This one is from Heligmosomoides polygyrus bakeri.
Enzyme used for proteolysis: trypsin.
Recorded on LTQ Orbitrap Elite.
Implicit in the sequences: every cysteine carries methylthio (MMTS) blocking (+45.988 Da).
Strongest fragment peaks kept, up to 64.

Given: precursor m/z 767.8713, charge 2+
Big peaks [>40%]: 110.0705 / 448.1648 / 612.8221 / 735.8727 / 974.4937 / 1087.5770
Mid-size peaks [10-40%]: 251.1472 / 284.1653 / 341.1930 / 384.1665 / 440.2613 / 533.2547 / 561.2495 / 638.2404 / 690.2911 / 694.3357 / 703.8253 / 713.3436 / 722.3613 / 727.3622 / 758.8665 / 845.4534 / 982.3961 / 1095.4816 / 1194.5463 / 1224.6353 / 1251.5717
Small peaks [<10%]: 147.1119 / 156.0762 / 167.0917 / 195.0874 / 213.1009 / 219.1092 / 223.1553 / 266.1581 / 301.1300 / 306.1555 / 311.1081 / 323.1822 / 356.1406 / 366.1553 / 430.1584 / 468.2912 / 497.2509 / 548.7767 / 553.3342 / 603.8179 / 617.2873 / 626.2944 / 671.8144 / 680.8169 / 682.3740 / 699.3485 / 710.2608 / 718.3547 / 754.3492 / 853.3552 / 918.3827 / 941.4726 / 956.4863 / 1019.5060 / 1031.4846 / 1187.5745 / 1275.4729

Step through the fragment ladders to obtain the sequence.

Precursor (2+) at m/z 767.8713: neutral mass 1533.728 Da.

Reading from the C-terminal end, the y series starts at water plus a proton (19.018):
y1 147.1119: +128.0941 = K
y3 341.1930: +194.0811 = a gap that may be G + H (this step gives no order)
y4 440.2613: +99.0683 = V
y 845.4534: +405.1921 = an open gap
y 974.4937: +129.0403 = E
y 1087.5770: +113.0833 = L/I
y 1224.6353: +137.0583 = H
The whole peptide (MH+) lies 310.10 above the last y ion, matching a gap that may be M(+15.99) + Y (this step gives no order)

b ions read from the N-terminal end; the starting point is a proton (1.007):
b2 311.1081: +310.1008 = a gap that may be M(+15.99) + Y (this step gives no order)
b3 448.1648: +137.0567 = H
b4 561.2495: +113.0847 = L/I
b5 690.2911: +129.0416 = E
b6 853.3552: +163.0641 = Y
b7 982.3961: +129.0409 = E
b8 1095.4816: +113.0855 = L/I
b9 1194.5463: +99.0647 = V
b10 1251.5717: +57.0254 = G
Spacing between the final b ion and MH+ minus water: 265.15 = a gap that may be H + K (this step gives no order)

Joining the ladders at b 1251.5717 and y 147.1119: 137.06 = H

Reading, N- to C-terminus: (310.1008 Da)HLEYELVGHK (unresolved stretches are given as masses). Leu and Ile weigh the same, so both are written L.

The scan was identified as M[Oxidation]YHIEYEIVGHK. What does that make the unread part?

310.1008: M[Oxidation]Y, 310.099 by calculation
Total: 1533.729 Da calculated, 1533.728 Da from the precursor.

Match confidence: 0.99
Peaks accounted for:
110.0705	immonium H
147.1119	y1
167.0917	int(GH-CO)
195.0874	int(GH)
301.1300	int(YH)
311.1081	b2
323.1822	y3-H2O
341.1930	y3
384.1665	b3-CH4SO
430.1584	b3-H2O
440.2613	y4
448.1648	b3
497.2509	b4-CH4SO
533.2547	a4
561.2495	b4
603.8179	y10-H2O²⁺
612.8221	y10²⁺
617.2873	b10-H2O²⁺
626.2944	b10²⁺
690.2911	b5
735.8727	parent-CH4SO²⁺
758.8665	parent-H2O²⁺
845.4534	y7
853.3552	b6
956.4863	y8-H2O
974.4937	y8
982.3961	b7
1031.4846	b8-CH4SO
1087.5770	y9
1095.4816	b8
1187.5745	b10-CH4SO
1194.5463	b9
1224.6353	y10
1251.5717	b10